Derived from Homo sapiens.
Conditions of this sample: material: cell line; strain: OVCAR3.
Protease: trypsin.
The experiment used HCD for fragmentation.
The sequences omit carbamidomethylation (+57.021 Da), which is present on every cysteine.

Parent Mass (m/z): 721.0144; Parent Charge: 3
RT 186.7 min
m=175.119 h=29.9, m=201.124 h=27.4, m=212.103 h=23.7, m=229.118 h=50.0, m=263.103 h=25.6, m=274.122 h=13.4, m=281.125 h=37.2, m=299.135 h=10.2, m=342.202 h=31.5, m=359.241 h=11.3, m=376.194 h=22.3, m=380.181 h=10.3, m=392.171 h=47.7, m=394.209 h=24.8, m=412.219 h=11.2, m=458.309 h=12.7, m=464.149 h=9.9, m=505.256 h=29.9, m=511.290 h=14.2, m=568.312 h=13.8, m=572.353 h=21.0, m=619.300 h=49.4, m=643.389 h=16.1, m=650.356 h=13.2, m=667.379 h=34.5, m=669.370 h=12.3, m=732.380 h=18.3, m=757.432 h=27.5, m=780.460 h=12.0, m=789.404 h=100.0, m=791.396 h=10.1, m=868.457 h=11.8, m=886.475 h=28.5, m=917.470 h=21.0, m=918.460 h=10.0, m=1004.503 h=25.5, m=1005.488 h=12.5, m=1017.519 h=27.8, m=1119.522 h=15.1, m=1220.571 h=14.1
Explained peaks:
| m/z | ion |
|---|---|
| 175.119 | y1+ |
| 201.124 | int(SI) |
| 212.103 | b2+ |
| 274.122 | int(LC) |
| 281.125 | b3-H2O+ |
| 299.135 | b3+ |
| 392.171 | y3+ |
| 394.209 | b4-H2O+ |
| 412.219 | b4+ |
| 464.149 | int(CTDS) |
| 505.256 | y4+ |
| 511.290 | b5+ |
| 568.312 | b6+ |
| 619.300 | y5+ |
| 650.356 | b7-NH3+ |
| 667.379 | b7+ |
| 732.380 | y6+ |
| 780.460 | b8+ |
| 789.404 | y7+ |
| 917.470 | y8+ |
| 1004.503 | y9+ |
| 1119.522 | y10+ |
| 1220.571 | y11+ |
First choice: NPSIVGVLCTDSQGLNLGCR picked at isotope +1 (90%)
Modifications: only the fixed ones | Theoretical neutral mass: 2159.0463 Da | Explained intensity: 64% | Cleavages seen: 17 of 19 | Source protein: Ragulator complex protein LAMTOR5 (LAMTOR5, O43504) | Taxon: Homo sapiens | Observed mass: 2160.021 Da (M+1 peak) | Residues the ladder does not order: N1-P2, G18-C19